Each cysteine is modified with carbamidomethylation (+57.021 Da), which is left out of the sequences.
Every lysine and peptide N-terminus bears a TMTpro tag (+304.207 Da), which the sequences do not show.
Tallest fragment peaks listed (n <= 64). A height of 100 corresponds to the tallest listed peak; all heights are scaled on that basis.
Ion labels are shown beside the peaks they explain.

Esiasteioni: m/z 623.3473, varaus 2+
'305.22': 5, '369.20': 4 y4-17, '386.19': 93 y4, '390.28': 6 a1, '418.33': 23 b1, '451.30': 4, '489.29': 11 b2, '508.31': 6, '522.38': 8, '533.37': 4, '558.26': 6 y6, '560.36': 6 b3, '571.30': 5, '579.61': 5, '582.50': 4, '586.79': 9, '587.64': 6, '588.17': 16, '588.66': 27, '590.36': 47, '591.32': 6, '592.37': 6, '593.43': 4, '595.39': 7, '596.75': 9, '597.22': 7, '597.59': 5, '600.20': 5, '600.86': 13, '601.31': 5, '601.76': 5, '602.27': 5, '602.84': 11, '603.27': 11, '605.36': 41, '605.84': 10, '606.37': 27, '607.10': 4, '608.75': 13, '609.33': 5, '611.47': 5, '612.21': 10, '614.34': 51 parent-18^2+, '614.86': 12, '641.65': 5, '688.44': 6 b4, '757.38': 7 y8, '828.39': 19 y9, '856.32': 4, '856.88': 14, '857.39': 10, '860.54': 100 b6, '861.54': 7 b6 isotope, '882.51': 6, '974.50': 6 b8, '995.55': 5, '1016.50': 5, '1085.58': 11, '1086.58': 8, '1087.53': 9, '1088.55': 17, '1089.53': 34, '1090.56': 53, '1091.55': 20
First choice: LAAQGDGGPR - 98%
PTMs: only the fixed ones
Elemental formula: C46[13C]7H89N15[15N]2O17
Calculated monoisotopic mass: 1244.6798 Da
Precursor mass error: +0.2 ppm
Cleavages seen: 6 of 9
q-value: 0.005
Protein's organism: Streptomyces formicae
Measured neutral mass: 1244.680 Da
Order taken from the database: G5-D6, P9-R10

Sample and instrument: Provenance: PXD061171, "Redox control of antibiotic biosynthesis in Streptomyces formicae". In terms of species, the sample is from Streptomyces formicae. The sample: material: whole-cell biomass; medium: SFM agar; time: 5 days growth. Proteins were proteolysed with trypsin. MS instrument: Orbitrap Eclipse | fragmentation: CID. Low-resolution MS/MS; allow 0.5 m/z on fragment masses.